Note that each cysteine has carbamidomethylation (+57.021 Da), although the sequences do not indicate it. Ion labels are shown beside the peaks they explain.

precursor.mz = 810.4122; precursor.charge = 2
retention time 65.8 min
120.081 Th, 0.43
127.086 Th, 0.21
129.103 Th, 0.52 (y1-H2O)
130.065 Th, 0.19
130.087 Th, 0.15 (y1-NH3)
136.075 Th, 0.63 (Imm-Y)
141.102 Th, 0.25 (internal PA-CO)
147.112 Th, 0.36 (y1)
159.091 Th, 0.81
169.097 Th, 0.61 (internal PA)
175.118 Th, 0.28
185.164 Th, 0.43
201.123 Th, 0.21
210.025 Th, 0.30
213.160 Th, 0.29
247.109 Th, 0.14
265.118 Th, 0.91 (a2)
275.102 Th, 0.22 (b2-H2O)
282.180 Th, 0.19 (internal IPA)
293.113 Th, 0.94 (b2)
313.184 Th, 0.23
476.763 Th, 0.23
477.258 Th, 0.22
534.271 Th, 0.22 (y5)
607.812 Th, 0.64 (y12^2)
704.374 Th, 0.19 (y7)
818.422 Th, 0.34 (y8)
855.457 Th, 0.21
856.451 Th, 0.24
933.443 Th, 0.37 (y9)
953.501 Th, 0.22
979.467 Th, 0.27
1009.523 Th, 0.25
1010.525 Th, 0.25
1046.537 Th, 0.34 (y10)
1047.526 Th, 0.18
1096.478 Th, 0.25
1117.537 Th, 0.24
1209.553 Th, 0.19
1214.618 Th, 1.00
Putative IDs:
#1 EYIPAIDNGIQGAMK, firm, 99%
Mods: none; Formula: C71H114N18O23S; Monoisotopic mass: 1618.8025 Da; Precursor mass error: +4.5 ppm; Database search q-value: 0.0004; Order taken from the database: E1-Y2, P4-A5, G9-I10, Q11-M14

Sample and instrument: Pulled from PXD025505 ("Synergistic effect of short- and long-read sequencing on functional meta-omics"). Recorded for this sample: organism: human gut metagenome; material: feces; clinical group: healthy; extract: protein fraction from sequential DNA/RNA/protein extraction, in-gel tryptic digest. Cleavage enzyme: trypsin. Instrument | Q Exactive HF.